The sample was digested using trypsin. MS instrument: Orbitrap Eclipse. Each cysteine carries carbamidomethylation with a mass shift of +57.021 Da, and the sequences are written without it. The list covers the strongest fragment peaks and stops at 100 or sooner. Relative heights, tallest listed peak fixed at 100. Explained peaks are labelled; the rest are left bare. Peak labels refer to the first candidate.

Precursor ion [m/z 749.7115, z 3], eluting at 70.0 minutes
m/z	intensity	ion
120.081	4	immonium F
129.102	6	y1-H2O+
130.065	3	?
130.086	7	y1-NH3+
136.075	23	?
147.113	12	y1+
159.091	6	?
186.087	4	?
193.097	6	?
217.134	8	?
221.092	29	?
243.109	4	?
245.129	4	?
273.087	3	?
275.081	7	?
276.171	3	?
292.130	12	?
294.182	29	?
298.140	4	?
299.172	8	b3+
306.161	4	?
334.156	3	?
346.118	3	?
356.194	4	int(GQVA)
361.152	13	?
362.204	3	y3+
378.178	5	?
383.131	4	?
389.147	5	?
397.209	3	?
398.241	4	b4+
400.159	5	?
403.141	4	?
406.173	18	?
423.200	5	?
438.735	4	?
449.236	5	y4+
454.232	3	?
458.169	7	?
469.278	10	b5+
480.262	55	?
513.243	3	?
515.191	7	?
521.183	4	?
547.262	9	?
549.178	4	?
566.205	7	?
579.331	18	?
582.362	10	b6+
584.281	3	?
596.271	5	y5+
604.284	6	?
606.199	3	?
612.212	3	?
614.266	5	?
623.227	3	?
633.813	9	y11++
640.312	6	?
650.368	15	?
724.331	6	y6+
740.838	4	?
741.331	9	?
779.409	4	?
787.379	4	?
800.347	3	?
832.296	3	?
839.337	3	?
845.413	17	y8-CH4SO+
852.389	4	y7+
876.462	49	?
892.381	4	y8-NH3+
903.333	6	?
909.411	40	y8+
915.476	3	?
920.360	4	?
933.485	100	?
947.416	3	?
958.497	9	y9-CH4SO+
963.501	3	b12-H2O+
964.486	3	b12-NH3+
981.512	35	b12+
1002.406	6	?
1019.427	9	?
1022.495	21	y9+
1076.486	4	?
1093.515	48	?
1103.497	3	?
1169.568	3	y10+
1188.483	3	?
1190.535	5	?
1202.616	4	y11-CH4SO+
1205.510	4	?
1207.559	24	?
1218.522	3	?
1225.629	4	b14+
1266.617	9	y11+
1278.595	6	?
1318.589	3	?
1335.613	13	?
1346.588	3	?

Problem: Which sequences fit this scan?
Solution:
- IGQVAIGGGGGNPFLGQQM[Oxidation]SSQK: secure, 99%
Probably co-isolated: YGANCGPEAVWFK, 2+, precursor 749.84. Ions: 221.092 b2+ | 292.130 b3+ | 294.182 y2+ | 406.173 b4+ | 480.262 y3+ | 566.205 b5+ | 579.331 y4+ | 623.227 b6+ | 650.368 y5+ | 779.409 y6+ | 876.462 y7+ | 920.360 b9+ | 933.485 y8+ | 1019.427 b10+ | 1093.515 y9+ | 1205.510 b11+ | 1207.559 y10+ | 1278.595 y11+ | 1335.613 y12+